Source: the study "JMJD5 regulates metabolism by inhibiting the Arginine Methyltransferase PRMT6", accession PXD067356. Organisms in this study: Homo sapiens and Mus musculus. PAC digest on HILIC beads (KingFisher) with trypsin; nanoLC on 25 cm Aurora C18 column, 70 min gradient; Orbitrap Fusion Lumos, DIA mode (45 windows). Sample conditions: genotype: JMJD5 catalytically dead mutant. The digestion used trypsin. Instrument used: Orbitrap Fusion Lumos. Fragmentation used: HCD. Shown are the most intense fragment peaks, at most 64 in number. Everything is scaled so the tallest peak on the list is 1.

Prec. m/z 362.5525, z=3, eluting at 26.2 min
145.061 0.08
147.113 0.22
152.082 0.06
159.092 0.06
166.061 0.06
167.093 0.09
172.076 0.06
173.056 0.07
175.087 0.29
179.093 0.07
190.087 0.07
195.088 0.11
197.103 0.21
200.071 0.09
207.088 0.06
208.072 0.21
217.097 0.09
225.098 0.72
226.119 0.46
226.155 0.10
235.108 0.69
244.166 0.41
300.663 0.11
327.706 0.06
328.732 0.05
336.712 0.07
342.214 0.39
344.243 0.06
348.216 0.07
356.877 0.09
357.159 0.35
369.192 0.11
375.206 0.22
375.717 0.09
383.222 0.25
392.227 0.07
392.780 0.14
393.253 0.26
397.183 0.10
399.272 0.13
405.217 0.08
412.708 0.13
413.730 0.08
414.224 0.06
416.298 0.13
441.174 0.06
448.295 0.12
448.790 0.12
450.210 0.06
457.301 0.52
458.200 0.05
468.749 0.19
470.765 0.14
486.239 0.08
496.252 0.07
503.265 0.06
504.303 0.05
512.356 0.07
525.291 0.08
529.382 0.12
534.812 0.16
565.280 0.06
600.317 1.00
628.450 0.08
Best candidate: (carb)-EERVIRLK
How sure: 0.70
Observed mass: 1084.636 Da
Labelled peaks: 145.061 (a1+); 147.113 (y1+); 173.056 (b1+); 356.877 (precursor-NH3+++); 392.780 (y6++); 399.272 (y3-NH3+); 405.217 (b6-NH3++); 413.730 (b6++); 416.298 (y3+); 441.174 (b3-NH3+); 448.295 (y7-H2O++); 448.790 (y7-NH3++); 457.301 (y7++); 458.200 (b3+); 512.356 (y4-NH3+); 529.382 (y4+); 628.450 (y5+)